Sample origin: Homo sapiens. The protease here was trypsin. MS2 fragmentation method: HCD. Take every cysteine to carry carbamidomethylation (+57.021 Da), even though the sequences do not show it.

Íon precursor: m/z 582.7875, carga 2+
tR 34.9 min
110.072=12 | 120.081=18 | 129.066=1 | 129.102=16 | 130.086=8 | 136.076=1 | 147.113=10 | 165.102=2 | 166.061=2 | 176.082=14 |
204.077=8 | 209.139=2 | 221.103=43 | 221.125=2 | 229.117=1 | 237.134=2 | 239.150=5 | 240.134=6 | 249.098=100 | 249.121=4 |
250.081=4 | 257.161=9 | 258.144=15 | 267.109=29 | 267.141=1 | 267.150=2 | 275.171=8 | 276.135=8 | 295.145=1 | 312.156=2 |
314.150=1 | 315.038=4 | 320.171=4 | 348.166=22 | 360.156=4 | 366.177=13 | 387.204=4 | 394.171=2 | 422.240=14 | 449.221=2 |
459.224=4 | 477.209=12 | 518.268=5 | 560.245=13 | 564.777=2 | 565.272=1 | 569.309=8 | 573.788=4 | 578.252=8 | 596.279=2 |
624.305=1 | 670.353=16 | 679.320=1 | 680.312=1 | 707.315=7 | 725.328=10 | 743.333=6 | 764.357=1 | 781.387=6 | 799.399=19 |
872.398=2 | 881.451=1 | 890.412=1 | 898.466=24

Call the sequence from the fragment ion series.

With m/z 582.7875 and charge 2+, the precursor has a neutral mass of 1163.560 Da.

We read the y series from the C-terminus, starting from water plus a proton (19.018):
y1 147.113: +128.095 = K
y2 275.171: +128.058 = Q
y3 422.240: +147.069 = F
y4 569.309: +147.069 = F
y5 670.353: +101.044 = T
y6 799.399: +129.046 = E
y7 898.466: +99.067 = V
Beyond the last y ion, up to the whole peptide (MH+): 266.10 = a gap, perhaps E + H

b series, reading in from the N-terminus, initial value a proton (1.007):
b2 267.109: +266.102 = a gap, perhaps E + H
b3 366.177: +99.068 = V
b 743.333: +377.156 = residues not identified by this step
b 890.412: +147.079 = F
Subtracting water and the last b ion from MH+: 256.15 = a gap, perhaps K + Q

Partial sequence: (266.102 Da)VETFFQK.

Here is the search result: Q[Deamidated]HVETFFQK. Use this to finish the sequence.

266.102 = Q[Deamidated]H (calculated 266.102)
Calculated mass 1163.561 Da; observed 1163.560 Da.

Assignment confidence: 0.99
Peak labels:
110.07,imm. H
120.08,imm. F
129.10,y1-H2O
130.09,y1-NH3
147.11,y1
209.14,HV-CO internal
229.12,VE internal
237.13,HV internal
249.10,b2-H2O
249.12,TF internal
250.08,b2-NH3
257.16,y2-H2O
258.14,y2-NH3
267.11,b2
267.15,FF-CO internal
275.17,y2
276.14,FQ internal
295.15,FF internal
348.17,b3-H2O
366.18,b3
422.24,y3
477.21,b4-H2O
518.27,y8²⁺
569.31,y4
573.79,precursor-H2O²⁺
578.25,b5-H2O
670.35,y5
725.33,b6-H2O
743.33,b6
781.39,y6-H2O
799.40,y6
872.40,b7-H2O
890.41,b7
898.47,y7